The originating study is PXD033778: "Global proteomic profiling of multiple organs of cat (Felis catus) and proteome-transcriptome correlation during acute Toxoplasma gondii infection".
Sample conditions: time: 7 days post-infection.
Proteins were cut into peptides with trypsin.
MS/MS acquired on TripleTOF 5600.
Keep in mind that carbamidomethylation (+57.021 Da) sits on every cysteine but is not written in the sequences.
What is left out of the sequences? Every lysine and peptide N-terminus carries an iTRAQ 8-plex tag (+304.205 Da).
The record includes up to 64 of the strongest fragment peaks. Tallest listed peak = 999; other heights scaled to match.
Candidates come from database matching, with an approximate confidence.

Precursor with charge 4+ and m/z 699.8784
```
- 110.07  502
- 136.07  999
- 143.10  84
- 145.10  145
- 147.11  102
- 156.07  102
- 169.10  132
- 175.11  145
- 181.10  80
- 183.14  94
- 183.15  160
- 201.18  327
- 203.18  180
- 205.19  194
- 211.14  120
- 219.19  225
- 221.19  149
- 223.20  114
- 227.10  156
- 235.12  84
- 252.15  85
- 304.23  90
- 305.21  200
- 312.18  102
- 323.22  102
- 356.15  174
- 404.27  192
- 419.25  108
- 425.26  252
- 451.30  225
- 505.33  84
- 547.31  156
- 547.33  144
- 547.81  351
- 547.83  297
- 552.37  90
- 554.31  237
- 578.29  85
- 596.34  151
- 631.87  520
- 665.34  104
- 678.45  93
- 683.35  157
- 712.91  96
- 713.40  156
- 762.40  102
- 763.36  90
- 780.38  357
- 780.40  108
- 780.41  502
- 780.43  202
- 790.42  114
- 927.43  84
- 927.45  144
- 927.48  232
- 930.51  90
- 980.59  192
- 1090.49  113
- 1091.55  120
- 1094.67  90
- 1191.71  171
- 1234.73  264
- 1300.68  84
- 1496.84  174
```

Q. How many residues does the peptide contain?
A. The peptide is 18 residues long.

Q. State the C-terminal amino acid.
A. Arginine [R].

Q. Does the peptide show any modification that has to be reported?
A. The answer is no.

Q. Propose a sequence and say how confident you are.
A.
#1 NKENPAYAPLYFPEELHR, 99%

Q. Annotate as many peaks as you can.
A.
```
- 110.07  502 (Imm-H)
- 136.07  999 (Imm-Y)
- 143.10  84 (unknown)
- 145.10  145 (unknown)
- 147.11  102 (unknown)
- 156.07  102 (unknown)
- 169.10  132 (unknown)
- 175.11  145 (unknown)
- 181.10  80 (unknown)
- 183.14  94 (unknown)
- 183.15  160 (unknown)
- 201.18  327 (unknown)
- 203.18  180 (unknown)
- 205.19  194 (unknown)
- 211.14  120 (unknown)
- 219.19  225 (unknown)
- 221.19  149 (unknown)
- 223.20  114 (unknown)
- 227.10  156 (unknown)
- 235.12  84 (unknown)
- 252.15  85 (unknown)
- 304.23  90 (unknown)
- 305.21  200 (unknown)
- 312.18  102 (y2+)
- 323.22  102 (unknown)
- 356.15  174 (internal PEE)
- 404.27  192 (unknown)
- 419.25  108 (b1+)
- 425.26  252 (y3+)
- 451.30  225 (unknown)
- 505.33  84 (unknown)
- 547.31  156 (unknown)
- 547.33  144 (unknown)
- 547.81  351 (unknown)
- 547.83  297 (b4++)
- 552.37  90 (unknown)
- 554.31  237 (y4+)
- 578.29  85 (unknown)
- 596.34  151 (unknown)
- 631.87  520 (b6++)
- 665.34  104 (y5-H2O+)
- 678.45  93 (unknown)
- 683.35  157 (y5+)
- 712.91  96 (unknown)
- 713.40  156 (b7++)
- 762.40  102 (y6-H2O+)
- 763.36  90 (y6-NH3+)
- 780.38  357 (unknown)
- 780.40  108 (y6+)
- 780.41  502 (unknown)
- 780.43  202 (unknown)
- 790.42  114 (unknown)
- 927.43  84 (unknown)
- 927.45  144 (y7+)
- 927.48  232 (unknown)
- 930.51  90 (unknown)
- 980.59  192 (b3+)
- 1090.49  113 (unknown)
- 1091.55  120 (unknown)
- 1094.67  90 (unknown)
- 1191.71  171 (b5+)
- 1234.73  264 (unknown)
- 1300.68  84 (y10+)
- 1496.84  174 (b8+)
```

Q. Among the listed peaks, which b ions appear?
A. b1, b3, b4, b5, b6, b7 and b8.

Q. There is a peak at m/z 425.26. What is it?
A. The peak at m/z 425.26 belongs to y3+, i.e. the last 3 residues (LHR), charge 1+.